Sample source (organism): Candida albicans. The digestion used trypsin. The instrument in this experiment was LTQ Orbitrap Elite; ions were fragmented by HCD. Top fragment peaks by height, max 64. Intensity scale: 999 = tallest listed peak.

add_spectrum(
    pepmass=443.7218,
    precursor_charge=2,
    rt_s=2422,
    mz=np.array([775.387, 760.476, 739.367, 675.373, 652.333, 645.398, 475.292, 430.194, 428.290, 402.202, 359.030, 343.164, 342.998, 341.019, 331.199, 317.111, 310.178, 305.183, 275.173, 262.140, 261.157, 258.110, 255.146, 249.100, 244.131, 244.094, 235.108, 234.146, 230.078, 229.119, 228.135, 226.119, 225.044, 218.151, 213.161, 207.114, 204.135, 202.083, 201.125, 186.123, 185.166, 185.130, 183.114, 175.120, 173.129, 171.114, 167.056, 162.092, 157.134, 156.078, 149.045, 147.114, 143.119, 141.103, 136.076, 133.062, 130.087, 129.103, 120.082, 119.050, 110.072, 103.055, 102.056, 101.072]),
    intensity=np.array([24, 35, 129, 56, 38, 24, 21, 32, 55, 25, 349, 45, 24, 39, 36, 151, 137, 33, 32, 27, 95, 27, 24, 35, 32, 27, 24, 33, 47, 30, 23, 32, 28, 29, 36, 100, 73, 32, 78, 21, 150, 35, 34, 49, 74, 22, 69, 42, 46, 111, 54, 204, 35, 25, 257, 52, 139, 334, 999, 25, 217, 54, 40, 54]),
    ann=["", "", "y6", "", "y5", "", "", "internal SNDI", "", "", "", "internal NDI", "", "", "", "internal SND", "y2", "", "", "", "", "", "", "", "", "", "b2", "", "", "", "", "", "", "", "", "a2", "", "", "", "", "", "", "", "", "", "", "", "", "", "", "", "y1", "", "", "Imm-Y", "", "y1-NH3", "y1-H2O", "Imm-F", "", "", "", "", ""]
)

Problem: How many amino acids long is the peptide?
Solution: Residue count: 7.

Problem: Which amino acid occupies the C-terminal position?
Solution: Lysine (K)

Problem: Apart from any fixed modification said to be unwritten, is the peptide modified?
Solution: The answer is no.

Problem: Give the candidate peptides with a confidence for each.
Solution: FSNDIYK [good]

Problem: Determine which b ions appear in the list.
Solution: b2.

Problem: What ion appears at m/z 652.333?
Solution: m/z 652.333 = y5; the last 5 residues (NDIYK), charge 1+.

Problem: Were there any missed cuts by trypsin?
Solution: It has none.

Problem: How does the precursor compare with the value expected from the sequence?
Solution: A theoretical m/z of 443.7189 puts the error at +6.6 ppm.